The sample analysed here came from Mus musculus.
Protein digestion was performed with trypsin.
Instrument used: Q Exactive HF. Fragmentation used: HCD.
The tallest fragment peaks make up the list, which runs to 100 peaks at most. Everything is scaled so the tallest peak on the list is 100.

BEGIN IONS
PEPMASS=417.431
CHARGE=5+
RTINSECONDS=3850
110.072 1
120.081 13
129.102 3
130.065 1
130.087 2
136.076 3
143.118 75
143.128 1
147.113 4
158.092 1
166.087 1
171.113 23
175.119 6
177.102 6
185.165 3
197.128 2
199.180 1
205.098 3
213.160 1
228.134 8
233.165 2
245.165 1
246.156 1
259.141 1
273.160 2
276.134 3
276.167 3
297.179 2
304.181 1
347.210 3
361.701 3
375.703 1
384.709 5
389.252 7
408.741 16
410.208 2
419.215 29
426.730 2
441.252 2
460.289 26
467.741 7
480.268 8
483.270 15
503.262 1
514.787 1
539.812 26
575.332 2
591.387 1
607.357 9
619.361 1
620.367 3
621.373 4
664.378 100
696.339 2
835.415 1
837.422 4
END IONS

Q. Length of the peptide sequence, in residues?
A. A total of 17 residues.

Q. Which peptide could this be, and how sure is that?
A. RVSHIEDPALIRWTYAR - confident, 99%

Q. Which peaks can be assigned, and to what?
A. 110.072: Imm-H | 120.081: b2-17^2+ | 136.076: Imm-Y | 158.092: y1-17 | 175.119: y1 | 246.156: y2 | 297.179: b5^2+ | 361.701: b6^2+ | 410.208: b7-18^2+ | 419.215: b7^2+ | 426.730: y6^2+ | 467.741: b8^2+ | 480.268: b4 | 483.270: y7^2+ | 503.262: b9^2+ | 539.812: y8^2+ | 575.332: y9^2+ | 835.415: y6-17 | 837.422: b7

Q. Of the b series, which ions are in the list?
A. b4, b5, b6, b7, b8 and b9.

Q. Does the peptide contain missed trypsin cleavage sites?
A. Missed cleavage count: 2; located after R1 and R12.

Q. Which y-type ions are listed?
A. y1, y2, y6, y7, y8 and y9.

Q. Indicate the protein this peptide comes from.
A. NADH dehydrogenase [ubiquinone] 1 beta subcomplex subunit 4 (Ndufb4, Q9CQC7), residues 56 to 72.